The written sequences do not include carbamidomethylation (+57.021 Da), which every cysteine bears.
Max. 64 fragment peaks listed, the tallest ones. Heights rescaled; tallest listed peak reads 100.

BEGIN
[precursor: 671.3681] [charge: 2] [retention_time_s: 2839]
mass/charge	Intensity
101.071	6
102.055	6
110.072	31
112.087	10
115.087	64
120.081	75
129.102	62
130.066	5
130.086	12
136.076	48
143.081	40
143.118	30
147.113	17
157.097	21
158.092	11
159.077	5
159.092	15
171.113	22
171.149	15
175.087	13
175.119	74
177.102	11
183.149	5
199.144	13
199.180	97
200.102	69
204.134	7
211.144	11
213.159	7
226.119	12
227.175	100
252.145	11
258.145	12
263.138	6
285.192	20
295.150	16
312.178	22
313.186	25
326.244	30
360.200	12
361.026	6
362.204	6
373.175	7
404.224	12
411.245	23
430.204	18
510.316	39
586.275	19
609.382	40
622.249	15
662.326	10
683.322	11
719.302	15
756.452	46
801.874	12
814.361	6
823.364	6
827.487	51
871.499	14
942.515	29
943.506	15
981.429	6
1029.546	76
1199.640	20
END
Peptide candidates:
1. (carb)-VGLSDAFVVVHR	high
Mods: carbamylation on the N-terminus
Molecular formula: C60H96N18O17
Calculated monoisotopic mass: 1340.7201 Da
Backbone bonds with an ion: 11 of 11
Protein match: Plexin domain-containing protein 2 (PLXDC2, Q6UX71)
Organism: Homo sapiens
Stretches of unproven order: none
Interpreted peaks:
110.072 imm H
112.087 imm R-NH3
115.087 a1
120.081 imm F
143.081 b1
143.118 int. GL-CO
158.092 y1-NH3
171.113 int. GL
171.149 int. VV-CO
175.119 y1
199.144 int. VV
200.102 b2
258.145 int. GLS
285.192 a3
295.150 y2-NH3
312.178 y2
313.186 b3
411.245 y3
510.316 y4
586.275 b6
609.382 y5
756.452 y6
827.487 y7
942.515 y8
1029.546 y9
1199.640 y11

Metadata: The sample material stems from Homo sapiens. Conditions of this sample: material: lung tissue; clinical group: adjacent non-tumor lung; method: label-free LC-MS/MS, Q Exactive, basic reversed-phase fractionation; fraction: bRPLC fraction 01. Cleavage enzyme: trypsin. Acquired with HCD fragmentation.